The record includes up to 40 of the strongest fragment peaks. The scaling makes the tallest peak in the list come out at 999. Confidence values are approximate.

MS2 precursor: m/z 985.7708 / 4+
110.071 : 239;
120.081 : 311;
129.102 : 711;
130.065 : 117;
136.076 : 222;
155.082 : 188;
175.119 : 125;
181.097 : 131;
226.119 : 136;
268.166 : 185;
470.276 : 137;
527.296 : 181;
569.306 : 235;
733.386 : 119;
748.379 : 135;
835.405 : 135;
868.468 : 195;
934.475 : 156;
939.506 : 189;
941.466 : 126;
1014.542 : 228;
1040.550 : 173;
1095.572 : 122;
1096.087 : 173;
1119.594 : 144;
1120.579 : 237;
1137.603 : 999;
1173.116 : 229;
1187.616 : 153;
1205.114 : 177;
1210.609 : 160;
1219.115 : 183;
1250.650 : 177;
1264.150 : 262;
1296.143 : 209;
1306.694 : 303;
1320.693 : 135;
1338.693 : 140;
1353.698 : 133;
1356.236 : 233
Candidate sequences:
1. ELGRNQVAQTWTM(+15.99)LRIIYC(+57.02)SPGLVPTANLNHSVGK, probability 0.60
Annotated peaks: Imm-H (110.071) | y1-H2O (129.102) | Imm-Y (136.076) | internal PG (155.082) | internal PGL (268.166) | y5 (527.296) | y11^2+ (569.306) | b8 (868.468) | y9 (939.506) | y10 (1040.550) | b18^2+ (1095.572) | y11-H2O (1119.594) | y11-NH3 (1120.579) | y11 (1137.603) | b20-NH3^2+ (1210.609) | b20^2+ (1219.115) | b22^2+ (1296.143) | y24-NH3^2+ (1320.693)

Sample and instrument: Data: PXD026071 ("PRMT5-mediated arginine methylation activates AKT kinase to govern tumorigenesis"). The biological material was derived from Homo sapiens. Experimental condition: strain: HEK293T; material: cells; genotype: HA-AKT1 overexpression; time: 48 h post transfection; extract: HA immunoprecipitation, AKT1 gel band. The protease here was trypsin. Instrument = Orbitrap Fusion Lumos; fragmentation = HCD.